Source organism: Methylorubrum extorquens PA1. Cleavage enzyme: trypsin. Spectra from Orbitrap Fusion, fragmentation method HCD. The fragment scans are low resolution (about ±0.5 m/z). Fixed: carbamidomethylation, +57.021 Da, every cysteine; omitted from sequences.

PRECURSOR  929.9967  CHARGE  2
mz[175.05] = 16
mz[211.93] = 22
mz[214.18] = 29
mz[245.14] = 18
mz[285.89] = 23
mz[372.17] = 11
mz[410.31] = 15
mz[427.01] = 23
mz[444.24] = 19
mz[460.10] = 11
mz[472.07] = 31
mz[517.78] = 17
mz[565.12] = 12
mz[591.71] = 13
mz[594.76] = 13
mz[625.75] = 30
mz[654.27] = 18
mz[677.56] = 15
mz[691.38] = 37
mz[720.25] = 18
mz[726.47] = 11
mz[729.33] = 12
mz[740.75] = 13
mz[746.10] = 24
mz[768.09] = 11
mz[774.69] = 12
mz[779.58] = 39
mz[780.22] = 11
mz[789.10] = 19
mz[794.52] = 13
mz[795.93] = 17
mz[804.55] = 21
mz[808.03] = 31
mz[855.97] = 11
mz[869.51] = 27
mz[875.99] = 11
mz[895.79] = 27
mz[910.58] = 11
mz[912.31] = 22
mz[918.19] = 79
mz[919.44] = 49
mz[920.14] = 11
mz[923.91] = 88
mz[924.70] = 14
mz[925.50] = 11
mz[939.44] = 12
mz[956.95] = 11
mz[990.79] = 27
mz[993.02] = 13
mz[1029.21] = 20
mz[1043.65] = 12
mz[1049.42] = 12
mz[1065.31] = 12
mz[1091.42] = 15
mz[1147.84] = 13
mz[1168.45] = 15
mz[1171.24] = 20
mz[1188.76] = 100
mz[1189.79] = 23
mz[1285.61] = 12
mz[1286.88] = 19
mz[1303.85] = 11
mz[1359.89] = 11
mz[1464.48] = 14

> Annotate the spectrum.
1188.76 = y11; 919.44 = y8; 779.58 = y15++; 808.03 = y16++; 990.79 = y9; 869.51 = b9; 1189.79 = y11 isotope; 444.24 = y4; 245.14 = b2; 654.27 = b7-NH3; 175.05 = y1; 1359.89 = y13

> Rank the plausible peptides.
- MLGPTGNPTATNLFGVLR (very strong)

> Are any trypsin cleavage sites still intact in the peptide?
No missed sites.

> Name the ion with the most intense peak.
You are looking at y11 at m/z 1188.76, which corresponds to the last 11 residues (PTATNLFGVLR), charge 1+.

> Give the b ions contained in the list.
b2 and b9.